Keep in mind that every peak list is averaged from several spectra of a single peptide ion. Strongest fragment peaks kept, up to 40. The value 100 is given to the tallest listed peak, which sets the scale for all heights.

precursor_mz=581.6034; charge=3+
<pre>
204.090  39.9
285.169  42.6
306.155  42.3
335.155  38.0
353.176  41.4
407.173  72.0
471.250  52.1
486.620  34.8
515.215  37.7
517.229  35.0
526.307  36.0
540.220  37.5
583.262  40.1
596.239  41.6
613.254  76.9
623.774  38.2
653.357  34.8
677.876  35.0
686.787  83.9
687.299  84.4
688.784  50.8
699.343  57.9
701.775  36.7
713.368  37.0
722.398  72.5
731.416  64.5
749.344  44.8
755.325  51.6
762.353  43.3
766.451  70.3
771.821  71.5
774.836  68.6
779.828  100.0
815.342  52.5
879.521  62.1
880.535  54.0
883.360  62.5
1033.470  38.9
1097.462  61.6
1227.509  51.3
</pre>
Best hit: LAWFQDVESM[Oxidation]LNHH
Match confidence: confident
Calculated mass: 1741.7882 Da | Matched intensity: 32% | Protein match: Photosystem I P700 chlorophyll a apoprotein A1 (psaA, P04966) | Residues: 186-199 | Species: Zea mays | Stretches of unproven order: D6-V7, E8-L11, N12-H14
Fragment assignments: 204.09 = y3²⁺ | 407.17 = y3 | 540.22 = y9-H2O²⁺ | 613.25 = y10²⁺ | 686.79 = y11²⁺ | 687.30 = y11²⁺+i | 779.83 = y12²⁺ | 815.34 = y13²⁺ | 883.36 = y7 | 1097.46 = y9

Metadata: Sampled organism(s): Zea mays. Frag. method: CID.